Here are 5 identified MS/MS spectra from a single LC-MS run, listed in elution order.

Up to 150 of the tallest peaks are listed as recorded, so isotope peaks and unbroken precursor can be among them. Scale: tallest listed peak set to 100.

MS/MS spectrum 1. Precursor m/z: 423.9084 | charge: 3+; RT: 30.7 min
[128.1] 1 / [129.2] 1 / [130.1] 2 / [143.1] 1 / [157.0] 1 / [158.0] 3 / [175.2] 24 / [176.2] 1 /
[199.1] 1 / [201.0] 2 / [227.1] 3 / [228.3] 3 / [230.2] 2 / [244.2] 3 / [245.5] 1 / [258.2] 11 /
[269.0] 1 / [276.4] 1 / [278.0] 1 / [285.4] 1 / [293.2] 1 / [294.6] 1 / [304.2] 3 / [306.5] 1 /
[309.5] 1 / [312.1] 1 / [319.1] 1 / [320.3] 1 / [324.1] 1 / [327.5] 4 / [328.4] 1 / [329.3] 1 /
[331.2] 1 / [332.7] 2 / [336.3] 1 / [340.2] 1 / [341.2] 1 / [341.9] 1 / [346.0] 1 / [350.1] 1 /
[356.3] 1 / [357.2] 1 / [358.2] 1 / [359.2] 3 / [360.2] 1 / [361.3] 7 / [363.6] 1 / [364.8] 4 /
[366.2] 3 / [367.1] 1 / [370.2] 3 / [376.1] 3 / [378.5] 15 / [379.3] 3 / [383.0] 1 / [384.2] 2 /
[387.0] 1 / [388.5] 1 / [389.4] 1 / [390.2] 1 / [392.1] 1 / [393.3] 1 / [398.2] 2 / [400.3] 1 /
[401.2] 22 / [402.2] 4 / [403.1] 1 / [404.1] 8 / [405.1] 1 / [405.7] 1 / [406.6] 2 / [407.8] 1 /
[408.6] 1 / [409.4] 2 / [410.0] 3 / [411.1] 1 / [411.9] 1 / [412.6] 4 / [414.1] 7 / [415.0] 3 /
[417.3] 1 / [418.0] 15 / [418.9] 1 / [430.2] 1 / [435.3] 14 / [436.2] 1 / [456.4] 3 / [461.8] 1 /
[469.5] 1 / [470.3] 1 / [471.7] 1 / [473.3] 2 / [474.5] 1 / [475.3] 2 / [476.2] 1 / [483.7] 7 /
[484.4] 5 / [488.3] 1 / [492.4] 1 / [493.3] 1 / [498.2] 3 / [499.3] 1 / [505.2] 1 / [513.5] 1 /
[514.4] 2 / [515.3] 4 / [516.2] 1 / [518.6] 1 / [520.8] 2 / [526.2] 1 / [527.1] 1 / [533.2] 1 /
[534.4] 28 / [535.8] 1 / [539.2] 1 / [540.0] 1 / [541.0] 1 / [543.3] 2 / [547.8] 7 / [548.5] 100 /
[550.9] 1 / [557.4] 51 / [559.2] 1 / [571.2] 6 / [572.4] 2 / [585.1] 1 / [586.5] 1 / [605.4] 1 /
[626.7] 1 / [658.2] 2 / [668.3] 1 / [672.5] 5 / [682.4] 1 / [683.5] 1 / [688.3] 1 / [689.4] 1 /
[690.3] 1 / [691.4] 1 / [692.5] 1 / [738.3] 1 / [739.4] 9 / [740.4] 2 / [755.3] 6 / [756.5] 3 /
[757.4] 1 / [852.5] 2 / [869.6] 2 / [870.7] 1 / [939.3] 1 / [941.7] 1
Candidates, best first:
1. (tmt)-ERPSGIPER [99%]
Residues whose order the peaks leave open: P3-S4
Peak identities: 175.2: y1; 304.2: y2; 401.2: y3; 514.4: y4; 571.2: y5; 755.3: y7; 456.4: y8 2+; 359.2: b1; 515.3: b2; 869.6: b6; 435.3: b6 2+; 483.7: b7 2+; 548.5: b8 2+; 384.2: y3-NH3; 498.2: b2-NH3; 739.4: b5-NH3; 852.5: b6-NH3; 378.5: y7 2+ or b5 2+; 418.0: prec-H2O 3+; 360.2: b1 iso1; 402.2: y3 iso1; 499.3: b2-NH3 iso1; 516.2: b2 iso1; 572.4: y5 iso1; 740.4: b5-NH3 iso1; 870.7: b6 iso1

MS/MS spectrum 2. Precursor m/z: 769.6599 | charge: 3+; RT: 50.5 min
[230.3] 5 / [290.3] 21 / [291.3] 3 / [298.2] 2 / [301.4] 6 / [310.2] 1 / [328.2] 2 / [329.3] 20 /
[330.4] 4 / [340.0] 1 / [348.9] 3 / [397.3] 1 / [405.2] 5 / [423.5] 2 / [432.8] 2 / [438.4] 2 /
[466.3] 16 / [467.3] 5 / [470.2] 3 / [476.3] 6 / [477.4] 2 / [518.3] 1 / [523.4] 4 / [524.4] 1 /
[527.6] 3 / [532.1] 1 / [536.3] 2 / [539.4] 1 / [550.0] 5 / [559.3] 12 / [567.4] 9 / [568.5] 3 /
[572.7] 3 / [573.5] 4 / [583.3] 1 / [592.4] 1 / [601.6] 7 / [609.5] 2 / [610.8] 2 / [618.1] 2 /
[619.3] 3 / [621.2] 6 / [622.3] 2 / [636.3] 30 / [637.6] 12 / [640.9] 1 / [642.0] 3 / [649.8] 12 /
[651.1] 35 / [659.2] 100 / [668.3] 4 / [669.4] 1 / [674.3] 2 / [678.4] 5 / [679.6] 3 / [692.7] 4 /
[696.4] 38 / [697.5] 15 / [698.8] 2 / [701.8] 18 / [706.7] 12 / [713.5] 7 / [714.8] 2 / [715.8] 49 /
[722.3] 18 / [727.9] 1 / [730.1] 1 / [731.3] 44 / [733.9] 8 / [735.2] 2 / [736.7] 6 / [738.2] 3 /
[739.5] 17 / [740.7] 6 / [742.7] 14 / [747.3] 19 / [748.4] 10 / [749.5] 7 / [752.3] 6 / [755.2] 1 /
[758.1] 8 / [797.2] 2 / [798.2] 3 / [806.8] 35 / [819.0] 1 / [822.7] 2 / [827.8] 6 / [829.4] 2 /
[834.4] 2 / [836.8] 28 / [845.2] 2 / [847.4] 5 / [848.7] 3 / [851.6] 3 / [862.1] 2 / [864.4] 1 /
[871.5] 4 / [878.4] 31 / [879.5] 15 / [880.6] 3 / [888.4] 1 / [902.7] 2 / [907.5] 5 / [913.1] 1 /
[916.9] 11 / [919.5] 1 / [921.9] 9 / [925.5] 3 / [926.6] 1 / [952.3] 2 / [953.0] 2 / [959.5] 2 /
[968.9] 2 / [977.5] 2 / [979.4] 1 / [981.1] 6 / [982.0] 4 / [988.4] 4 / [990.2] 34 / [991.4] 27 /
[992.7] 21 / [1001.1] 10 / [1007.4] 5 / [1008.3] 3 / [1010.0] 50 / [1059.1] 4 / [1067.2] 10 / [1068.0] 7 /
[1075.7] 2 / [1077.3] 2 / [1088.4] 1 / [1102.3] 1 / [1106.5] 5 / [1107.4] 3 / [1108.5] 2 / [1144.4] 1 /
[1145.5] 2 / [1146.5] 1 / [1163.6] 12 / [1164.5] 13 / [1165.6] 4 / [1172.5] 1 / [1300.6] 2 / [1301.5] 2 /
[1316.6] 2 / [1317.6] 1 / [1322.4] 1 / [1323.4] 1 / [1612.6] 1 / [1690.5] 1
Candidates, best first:
1. (tmt)-VHTEC(triox)C(cam)HGDLLEC(cam)ADDR [90%]
Residues whose order the peaks leave open: L11-E12
Peak identities: 290.3: y2; 405.2: y3; 476.3: y4; 636.3: y5; 878.4: y7; 1106.5: y9; 1163.6: y10; 651.1: y11 2+; 731.3: y12 2+; 990.2: y16 2+; 329.3: b1; 466.3: b2; 567.4: b3; 696.4: b4; 847.4: b5; 1007.4: b6; 659.2: b9 2+; 715.8: b10 2+; 836.8: b12 2+; 1067.2: b16 2+; 619.3: y5-NH3; 747.3: y6-H2O; 678.4: b4-H2O; 829.4: b5-H2O; 649.8: b9-H2O 2+; 907.5: b13-H2O 2+; 301.4: a1; 438.4: a2; 467.3: b2 iso1; 477.4: y4 iso1; 568.5: b3 iso1; 697.5: b4 iso1; 748.4: y6-H2O iso1; 879.5: y7 iso1; 1008.3: b6 iso1; 1107.4: y9 iso1

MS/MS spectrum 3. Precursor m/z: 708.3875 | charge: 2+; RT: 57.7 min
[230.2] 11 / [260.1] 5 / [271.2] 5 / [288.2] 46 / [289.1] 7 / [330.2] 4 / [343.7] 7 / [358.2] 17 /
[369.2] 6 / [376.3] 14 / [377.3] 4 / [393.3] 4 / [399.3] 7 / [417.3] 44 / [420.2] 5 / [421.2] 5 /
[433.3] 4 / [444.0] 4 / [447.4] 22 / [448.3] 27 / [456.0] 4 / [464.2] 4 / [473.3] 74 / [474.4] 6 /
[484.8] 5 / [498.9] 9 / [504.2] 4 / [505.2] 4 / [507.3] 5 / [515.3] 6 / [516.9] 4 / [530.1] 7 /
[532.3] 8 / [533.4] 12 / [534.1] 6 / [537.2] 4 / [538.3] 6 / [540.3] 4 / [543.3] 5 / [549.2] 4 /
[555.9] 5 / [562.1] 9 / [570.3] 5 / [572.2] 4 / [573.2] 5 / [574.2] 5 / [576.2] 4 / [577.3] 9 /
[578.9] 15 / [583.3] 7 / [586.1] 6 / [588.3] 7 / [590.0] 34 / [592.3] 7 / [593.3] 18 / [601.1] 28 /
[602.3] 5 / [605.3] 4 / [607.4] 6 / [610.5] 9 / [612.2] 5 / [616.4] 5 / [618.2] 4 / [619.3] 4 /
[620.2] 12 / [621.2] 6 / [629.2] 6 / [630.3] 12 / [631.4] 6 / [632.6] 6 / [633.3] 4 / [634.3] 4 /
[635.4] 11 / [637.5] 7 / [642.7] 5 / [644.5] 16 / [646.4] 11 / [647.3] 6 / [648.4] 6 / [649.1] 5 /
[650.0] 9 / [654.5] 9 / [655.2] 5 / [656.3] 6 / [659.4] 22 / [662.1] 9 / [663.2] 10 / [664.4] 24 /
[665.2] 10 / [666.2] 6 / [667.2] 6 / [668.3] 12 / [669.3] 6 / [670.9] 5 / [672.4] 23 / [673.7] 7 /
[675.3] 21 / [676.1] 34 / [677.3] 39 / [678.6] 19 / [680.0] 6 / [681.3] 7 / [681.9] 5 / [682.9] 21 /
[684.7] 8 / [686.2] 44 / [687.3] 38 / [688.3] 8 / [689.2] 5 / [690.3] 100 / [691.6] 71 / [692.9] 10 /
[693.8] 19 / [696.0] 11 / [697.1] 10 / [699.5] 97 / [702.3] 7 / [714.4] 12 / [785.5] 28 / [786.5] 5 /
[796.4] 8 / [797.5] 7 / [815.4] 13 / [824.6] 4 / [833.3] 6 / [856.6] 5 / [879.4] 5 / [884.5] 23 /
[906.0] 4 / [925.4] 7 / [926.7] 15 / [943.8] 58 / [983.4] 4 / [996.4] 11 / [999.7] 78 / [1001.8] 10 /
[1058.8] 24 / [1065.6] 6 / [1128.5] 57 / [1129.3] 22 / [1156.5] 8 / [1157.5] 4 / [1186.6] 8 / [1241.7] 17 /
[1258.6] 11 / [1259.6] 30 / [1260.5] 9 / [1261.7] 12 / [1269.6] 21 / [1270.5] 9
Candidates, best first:
1. (tmt)-QN(deam)QIAVDEIR [99%]
Residues whose order the peaks leave open: none
Peak identities: 288.2: y2; 417.3: y3; 532.3: y4; 702.3: y6; 815.4: y7; 943.8: y8; 1058.8: y9; 358.2: b1; 473.3: b2; 601.1: b3; 714.4: b4; 785.5: b5; 884.5: b6; 999.7: b7; 1128.5: b8; 1241.7: b9; 515.3: y4-NH3; 583.3: b3-H2O; 330.2: a1; 699.5: prec-H2O 2+; 474.4: b2 iso1; 602.3: b3 iso1; 786.5: b5 iso1; 1129.3: b8 iso1

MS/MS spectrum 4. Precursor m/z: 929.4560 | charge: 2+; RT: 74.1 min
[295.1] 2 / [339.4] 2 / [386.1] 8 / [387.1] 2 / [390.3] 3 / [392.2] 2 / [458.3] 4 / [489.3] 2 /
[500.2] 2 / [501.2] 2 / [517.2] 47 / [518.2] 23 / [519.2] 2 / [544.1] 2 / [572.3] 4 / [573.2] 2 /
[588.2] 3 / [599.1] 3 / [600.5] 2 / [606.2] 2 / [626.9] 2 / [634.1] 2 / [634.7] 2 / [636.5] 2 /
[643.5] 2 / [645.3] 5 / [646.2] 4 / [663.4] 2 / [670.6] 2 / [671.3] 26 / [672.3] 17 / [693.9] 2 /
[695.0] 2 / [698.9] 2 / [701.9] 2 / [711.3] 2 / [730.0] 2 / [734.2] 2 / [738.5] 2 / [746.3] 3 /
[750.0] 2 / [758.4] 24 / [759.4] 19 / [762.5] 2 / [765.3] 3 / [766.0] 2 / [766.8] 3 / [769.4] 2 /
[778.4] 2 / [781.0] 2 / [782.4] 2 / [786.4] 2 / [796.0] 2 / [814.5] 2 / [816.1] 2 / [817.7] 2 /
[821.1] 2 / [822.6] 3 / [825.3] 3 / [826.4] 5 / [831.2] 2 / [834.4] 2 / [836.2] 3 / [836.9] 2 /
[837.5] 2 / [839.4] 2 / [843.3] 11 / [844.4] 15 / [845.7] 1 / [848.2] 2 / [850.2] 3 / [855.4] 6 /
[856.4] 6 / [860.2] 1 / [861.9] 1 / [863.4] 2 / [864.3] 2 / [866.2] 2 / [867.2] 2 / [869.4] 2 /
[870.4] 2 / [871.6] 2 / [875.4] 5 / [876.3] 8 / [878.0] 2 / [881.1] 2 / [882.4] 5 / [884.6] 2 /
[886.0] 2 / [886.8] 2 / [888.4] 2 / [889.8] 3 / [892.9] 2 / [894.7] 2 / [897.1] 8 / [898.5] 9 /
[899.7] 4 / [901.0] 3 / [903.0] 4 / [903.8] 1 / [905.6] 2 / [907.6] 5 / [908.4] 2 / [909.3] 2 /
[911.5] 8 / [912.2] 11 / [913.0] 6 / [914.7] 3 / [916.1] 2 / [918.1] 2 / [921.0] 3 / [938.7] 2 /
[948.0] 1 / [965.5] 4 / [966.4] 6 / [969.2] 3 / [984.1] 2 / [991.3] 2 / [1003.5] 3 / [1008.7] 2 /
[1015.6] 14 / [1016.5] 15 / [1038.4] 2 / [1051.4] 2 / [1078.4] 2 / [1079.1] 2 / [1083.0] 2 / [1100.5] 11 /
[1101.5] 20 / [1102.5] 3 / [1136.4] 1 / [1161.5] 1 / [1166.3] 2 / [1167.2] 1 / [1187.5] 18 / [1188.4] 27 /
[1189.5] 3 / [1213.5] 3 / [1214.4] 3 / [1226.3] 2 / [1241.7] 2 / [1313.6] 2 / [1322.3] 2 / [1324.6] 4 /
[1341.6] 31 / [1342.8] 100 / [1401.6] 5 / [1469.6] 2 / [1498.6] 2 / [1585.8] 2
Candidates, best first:
1. (tmt)-EVNVSPC(cam)PTQPC(cam)QL [99%]
Residues whose order the peaks leave open: E1-V2, P11-L14
Peak identities: 517.2: y4; 645.3: y5; 746.3: y6; 843.3: y7; 1003.5: y8; 1100.5: y9; 1187.5: y10; 458.3: b2; 572.3: b3; 671.3: b4; 758.4: b5; 855.4: b6; 1015.6: b7; 1213.5: b9; 1341.6: b10; 825.3: y7-H2O; 826.4: y7-NH3; 837.5: b6-H2O; 1324.6: b10-NH3

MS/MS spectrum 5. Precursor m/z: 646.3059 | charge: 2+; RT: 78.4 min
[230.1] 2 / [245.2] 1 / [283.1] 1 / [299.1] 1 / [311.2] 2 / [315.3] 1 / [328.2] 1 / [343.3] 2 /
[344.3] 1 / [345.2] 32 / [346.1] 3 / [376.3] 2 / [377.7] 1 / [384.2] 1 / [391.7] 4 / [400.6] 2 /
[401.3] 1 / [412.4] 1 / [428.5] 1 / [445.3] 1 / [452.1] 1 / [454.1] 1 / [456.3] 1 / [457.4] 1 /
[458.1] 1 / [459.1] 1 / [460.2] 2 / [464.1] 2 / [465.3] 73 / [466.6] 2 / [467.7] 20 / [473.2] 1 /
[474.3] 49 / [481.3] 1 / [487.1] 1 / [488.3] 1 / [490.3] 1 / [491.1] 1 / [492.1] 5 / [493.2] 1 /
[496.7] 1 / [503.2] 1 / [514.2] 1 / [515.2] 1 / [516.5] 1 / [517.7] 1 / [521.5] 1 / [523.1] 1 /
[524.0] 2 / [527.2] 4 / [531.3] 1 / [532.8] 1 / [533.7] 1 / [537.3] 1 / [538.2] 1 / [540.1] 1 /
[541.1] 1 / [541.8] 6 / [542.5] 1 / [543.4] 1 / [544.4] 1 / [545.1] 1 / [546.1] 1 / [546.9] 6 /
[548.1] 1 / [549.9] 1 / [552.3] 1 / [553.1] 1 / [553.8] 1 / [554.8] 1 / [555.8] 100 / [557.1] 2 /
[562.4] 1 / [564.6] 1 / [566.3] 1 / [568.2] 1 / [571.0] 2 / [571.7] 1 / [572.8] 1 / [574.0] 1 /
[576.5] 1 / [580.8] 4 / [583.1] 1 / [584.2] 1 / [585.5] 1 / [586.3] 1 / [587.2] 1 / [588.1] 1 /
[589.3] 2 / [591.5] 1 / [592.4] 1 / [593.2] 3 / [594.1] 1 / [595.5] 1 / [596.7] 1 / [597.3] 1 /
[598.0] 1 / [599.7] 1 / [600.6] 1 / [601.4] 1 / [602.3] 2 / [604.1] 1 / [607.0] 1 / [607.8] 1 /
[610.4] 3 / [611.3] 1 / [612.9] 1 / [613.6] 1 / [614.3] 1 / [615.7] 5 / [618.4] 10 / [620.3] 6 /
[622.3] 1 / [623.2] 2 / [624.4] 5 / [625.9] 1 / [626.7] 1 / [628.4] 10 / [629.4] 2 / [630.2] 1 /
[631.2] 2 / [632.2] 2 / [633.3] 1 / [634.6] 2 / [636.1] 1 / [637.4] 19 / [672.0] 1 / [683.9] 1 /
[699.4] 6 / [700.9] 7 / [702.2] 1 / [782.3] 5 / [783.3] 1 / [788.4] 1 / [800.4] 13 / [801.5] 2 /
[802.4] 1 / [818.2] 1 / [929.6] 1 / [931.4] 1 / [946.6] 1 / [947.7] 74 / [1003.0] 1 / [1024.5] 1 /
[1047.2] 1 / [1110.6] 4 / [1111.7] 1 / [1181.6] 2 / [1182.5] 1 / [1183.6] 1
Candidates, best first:
1. (tmt)-EDPQTFYY [99%]
Residues whose order the peaks leave open: E1-D2, P3-Q4
Peak identities: 345.2: y2; 492.1: y3; 593.2: y4; 474.3: b2; 699.4: b4; 800.4: b5; 947.7: b6; 1110.6: b7; 782.3: b5-H2O; 637.4: prec-H2O 2+; 493.2: y3 iso1; 594.1: y4 iso1; 783.3: b5-H2O iso1; 801.5: b5 iso1; 1111.7: b7 iso1

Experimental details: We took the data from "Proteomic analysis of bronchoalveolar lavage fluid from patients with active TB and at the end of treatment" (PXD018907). The sample derives from Homo sapiens. Conditions of this sample: material: bronchoalveolar lavage fluid supernatant; mixed groups: active TB pretreatment and end of treatment in one TMT set; extract: albumin and IgG depleted, C18 StageTip fractionated peptides; fraction: fraction 1. Peptides were generated by digestion with trypsin. Tandem mass spectra were obtained on Orbitrap Fusion Lumos by means of CID fragmentation. Fragment m/z values are accurate only to about 0.5.